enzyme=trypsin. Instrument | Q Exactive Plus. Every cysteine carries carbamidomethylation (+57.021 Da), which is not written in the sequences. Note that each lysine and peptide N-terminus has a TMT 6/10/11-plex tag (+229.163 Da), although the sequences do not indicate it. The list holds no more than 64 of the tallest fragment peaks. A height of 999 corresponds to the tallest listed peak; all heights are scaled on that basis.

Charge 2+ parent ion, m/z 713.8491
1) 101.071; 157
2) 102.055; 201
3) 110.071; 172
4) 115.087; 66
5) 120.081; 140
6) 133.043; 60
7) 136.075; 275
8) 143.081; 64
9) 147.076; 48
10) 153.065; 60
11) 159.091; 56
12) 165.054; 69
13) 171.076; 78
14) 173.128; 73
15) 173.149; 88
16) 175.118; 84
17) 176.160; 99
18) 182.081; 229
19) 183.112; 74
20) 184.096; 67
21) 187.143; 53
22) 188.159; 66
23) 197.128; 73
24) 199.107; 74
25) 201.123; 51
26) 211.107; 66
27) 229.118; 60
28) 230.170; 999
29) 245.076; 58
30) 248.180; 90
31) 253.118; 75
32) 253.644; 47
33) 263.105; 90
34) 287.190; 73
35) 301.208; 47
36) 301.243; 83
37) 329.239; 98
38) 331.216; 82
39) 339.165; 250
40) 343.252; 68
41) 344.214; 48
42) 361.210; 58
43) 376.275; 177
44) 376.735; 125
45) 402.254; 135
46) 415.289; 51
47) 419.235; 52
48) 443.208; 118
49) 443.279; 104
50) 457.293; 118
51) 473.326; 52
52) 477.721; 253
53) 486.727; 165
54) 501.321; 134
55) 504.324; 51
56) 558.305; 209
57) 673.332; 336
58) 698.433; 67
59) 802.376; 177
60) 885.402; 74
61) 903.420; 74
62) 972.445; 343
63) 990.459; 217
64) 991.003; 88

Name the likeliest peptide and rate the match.
  GGVDDETSLAAY (99%)

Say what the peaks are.
- imm(E), 102.055
- imm(Y), 136.075
- y(1), 182.081
- intact tag, 230.170
- y(2), 253.118
- b(1), 287.190
- b(2), 344.214
- a(3), 415.289
- b(3), 443.279
- b(4), 558.305
- b(5), 673.332
- b(6), 802.376
- b(7)-H2O, 885.402
- b(7), 903.420
- b(8)-H2O, 972.445
- b(8), 990.459

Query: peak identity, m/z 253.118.
m/z 253.118 is labelled y(2), which refers to the last 2 residues (AY), charge 1+.

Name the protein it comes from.
Alpha-2-macroglobulin like 1 (A2ML1, F6YA47), residues 1092 to 1103 (shared; other genes: 1).